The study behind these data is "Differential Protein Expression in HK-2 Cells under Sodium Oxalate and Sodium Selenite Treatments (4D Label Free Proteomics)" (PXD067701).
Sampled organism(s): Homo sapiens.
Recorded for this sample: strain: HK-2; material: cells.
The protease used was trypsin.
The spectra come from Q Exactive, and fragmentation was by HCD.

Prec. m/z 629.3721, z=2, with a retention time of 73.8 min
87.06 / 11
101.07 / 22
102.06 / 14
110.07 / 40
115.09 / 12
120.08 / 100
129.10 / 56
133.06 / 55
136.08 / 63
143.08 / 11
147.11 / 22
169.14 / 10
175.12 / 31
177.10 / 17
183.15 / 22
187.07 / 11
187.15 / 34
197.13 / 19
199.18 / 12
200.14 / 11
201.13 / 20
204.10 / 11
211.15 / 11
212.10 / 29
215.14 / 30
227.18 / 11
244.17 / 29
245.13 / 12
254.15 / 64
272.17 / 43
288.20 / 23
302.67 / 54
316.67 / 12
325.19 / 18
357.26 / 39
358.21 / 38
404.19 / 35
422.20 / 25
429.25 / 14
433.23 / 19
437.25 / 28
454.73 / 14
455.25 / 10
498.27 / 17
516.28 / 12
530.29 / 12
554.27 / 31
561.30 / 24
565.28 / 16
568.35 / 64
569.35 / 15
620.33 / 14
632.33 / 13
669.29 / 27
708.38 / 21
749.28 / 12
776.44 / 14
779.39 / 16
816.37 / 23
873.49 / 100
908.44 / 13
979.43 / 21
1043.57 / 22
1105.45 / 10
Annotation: y1 +K at 147.11; y3 +PN at 358.21; y4 +A at 429.25; y5 +T at 530.29; y7 +FV at 776.44; y8 +P at 873.49; y8 2+ at 437.25; b2 +LT at 215.14; b3 +G at 272.17; y1-H2O at 129.10; b2-H2O at 197.13; b3-H2O at 254.15; a2 at 187.15; a3 at 244.17; int PFVTA at 516.28; imm(N) at 87.06; imm(F) at 120.08
Possible peptides:
- LTGLPFVTAPNK: almost certain
Elemental formula: C59H96N14O16
Calculated mass: 1256.7129 Da
Explained intensity: 38%
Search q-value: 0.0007
Species: Homo sapiens